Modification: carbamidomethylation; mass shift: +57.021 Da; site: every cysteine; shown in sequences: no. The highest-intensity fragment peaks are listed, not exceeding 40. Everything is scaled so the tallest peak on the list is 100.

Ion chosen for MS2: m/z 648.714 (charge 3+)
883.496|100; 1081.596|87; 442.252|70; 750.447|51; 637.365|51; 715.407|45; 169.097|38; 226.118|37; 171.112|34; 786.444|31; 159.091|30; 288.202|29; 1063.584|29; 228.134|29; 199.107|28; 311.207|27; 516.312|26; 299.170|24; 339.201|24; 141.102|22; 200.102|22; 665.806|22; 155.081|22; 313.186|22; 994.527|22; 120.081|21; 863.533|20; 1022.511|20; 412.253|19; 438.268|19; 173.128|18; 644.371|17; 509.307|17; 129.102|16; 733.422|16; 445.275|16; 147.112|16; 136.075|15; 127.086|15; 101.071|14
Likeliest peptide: GPAIVAQIIPTPAAQAGQIK, probability 99%
Modifications: none | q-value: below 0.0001 | Protein: Catenin alpha-2-like (LOC116299831, A0A6P8IB19) | Position in protein: 818-837 | Observed mass: 1943.120 Da
Matched peaks:
y1 147.112
y4 445.275
y5 516.312
y6 644.371
y7 715.407
y8 786.444
y9 883.496
y9++ 442.252
y11 1081.596
b2 155.081
b3 226.118
b4 339.201
b5 438.268
b6 509.307
b7 637.365
b8 750.447
b9 863.533
y1-H2O 129.102
y11-H2O 1063.584
b8-NH3 733.422
a2 127.086
a4 311.207
int. PA-CO 141.102
int. PA 169.097
int. VA 171.112
int. PT 199.107
int. AQ 200.102
int. VAQ 299.170
int. AQI 313.186
int. IVAQ 412.253
imm. Q 101.071

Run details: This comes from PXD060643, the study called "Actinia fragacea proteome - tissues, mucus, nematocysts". Organism of origin: Actinia fragacea. Sample conditions: material: nematocysts; extract: SDT buffer protein extract, trypsin digest. The protease used was trypsin. The instrument in this experiment was Q Exactive HF.